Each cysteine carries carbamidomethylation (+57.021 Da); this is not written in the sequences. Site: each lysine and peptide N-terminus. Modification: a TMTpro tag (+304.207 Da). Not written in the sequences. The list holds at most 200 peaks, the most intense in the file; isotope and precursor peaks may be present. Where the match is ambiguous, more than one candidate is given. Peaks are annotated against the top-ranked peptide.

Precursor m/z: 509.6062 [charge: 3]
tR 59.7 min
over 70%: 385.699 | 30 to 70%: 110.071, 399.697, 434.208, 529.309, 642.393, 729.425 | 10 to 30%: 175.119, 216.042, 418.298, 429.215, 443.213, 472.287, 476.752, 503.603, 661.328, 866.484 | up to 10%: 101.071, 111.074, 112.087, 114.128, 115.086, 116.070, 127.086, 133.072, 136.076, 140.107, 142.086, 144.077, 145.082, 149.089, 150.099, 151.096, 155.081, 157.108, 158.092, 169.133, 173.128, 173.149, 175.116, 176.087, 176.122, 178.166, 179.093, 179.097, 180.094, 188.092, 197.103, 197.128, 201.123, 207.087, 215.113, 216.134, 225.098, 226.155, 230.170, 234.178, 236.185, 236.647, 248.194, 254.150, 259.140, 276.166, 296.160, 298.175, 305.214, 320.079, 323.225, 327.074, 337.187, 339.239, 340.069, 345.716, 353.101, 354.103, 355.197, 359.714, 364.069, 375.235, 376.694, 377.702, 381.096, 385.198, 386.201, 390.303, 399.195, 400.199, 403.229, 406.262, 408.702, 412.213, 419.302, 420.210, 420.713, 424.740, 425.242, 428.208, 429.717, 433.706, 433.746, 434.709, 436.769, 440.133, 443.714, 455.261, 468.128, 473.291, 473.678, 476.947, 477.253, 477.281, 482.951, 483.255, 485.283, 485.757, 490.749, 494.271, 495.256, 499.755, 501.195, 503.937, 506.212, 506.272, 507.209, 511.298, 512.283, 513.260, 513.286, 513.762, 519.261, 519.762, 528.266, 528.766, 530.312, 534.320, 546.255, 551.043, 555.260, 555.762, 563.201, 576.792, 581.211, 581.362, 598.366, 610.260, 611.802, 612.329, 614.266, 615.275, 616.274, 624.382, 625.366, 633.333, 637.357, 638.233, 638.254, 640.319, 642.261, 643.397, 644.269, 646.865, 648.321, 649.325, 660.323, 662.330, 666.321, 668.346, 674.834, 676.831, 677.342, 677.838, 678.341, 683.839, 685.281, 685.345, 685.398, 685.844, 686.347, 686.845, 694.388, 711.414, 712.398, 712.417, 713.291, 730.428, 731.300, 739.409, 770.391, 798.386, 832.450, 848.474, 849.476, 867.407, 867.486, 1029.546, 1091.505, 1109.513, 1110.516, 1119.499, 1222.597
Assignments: y1 (175.119), y2 (276.166), y3 (375.235), y4 (472.287), y4 2+ (236.647), y5 (529.309), y6 (642.393), y7 (729.425), y8 (866.484), y8 2+ (433.746), y9 (1109.513), y9 2+ (555.260), b1 (418.298), b2 (661.328), b3 (798.386), b3 2+ (399.697), b4 2+ (443.213), b5 2+ (499.755), b6 2+ (528.266), b7 2+ (576.792), y1-H2O (157.108), y1-NH3 (158.092), y2-NH3 (259.140), y4-NH3 (455.261), y5-H2O (511.298), y5-NH3 (512.283), y6-H2O (624.382), y6-NH3 (625.366), y7-H2O (711.414), y7-NH3 (712.398), y8-H2O (848.474), y8-H2O 2+ (424.740), y9-H2O (1091.505), y9-H2O 2+ (546.255), b4-H2O (867.407), b4-H2O 2+ (434.208), b5-H2O 2+ (490.749), b6-H2O 2+ (519.261), a1 (390.303), a2 (633.333), a3 (770.391), prec-H3PO4 3+ (476.947), prec-H2O 3+ (503.603), internal-GP-CO (127.086), internal-GP (155.081), internal-PV-CO (169.133), internal-SL-CO (173.128), internal-HS-CO (197.103), internal-PV (197.128), internal-SL (201.123), internal-HS-H2O (207.087), internal-HS (225.098), internal-GPV (254.150), internal-PVT (298.175), internal-Y[Phospho]H-CO (353.101), internal-SLGP (355.197), internal-Y[Phospho]H (381.096), internal-Y[Phospho]HS (468.128), internal-Y[Phospho]HSL (581.211), immonium H (110.071), immonium R-NH3 (112.087), immonium Y (136.076), immonium Y(ph) (216.042), tag ion (305.214), immonium H M+1 (111.074), y1 M+1 (176.122), internal-Y[Phospho]H-CO M+1 (354.103), b3 2+ M+1 (400.199), b1 M+1 (419.302), y8-H2O 2+ M+1 (425.242), b4-H2O 2+ M+1 (434.709), b4 2+ M+1 (443.714), y4 M+1 (473.291), prec-H3PO4 3+ M+1 (477.281), prec-H2O 3+ M+1 (503.937), y5-NH3 M+1 (513.286), b6-H2O 2+ M+1 (519.762), b6 2+ M+1 (528.766), y5 M+1 (530.312), y9 2+ M+1 (555.762), y6 M+1 (643.397), b2 M+1 (662.330), y7-H2O M+1 (712.417), y7 M+1 (730.428), y8-H2O M+1 (849.476), y8 M+1 (867.486), y9 M+1 (1110.516)
Candidate peptides:
- LY[Phospho]HSLGPVTR (prob. 99%)
Modifications: phosphorylation on Y2 | Explained intensity: 69% | Bond coverage: 9 of 9 | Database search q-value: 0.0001 | Protein match: Ras-specific guanine nucleotide-releasing factor RalGPS2 (RALGPS2, Q86X27) | Neutral mass: 1525.797 Da | Residues whose order the peaks leave open: none

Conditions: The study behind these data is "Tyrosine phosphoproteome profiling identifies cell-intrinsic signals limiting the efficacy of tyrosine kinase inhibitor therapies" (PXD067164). The sample comes from Homo sapiens. Conditions of this sample: material: cultured cancer cells; medium: RPMI-1640 with 10% FBS; extract: phosphotyrosine peptide immunoprecipitation then Fe-NTA enrichment. Protease used: trypsin. Instrument: Orbitrap Exploris 480 (fragmentation by HCD).